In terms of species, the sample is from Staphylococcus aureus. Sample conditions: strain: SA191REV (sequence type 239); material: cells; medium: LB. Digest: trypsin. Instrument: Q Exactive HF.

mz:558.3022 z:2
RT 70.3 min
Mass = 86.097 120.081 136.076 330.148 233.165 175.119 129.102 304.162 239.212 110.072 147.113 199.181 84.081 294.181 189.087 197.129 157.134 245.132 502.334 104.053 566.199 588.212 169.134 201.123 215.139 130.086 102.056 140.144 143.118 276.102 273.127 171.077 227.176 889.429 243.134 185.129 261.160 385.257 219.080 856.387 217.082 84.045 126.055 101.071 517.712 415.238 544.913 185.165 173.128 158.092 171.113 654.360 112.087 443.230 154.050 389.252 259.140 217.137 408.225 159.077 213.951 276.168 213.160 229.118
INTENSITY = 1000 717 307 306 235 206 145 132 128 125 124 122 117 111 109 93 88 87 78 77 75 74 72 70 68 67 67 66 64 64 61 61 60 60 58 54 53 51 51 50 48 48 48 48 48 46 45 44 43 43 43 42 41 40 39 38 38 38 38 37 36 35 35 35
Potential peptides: not identified
Measured neutral mass: 1114.590 Da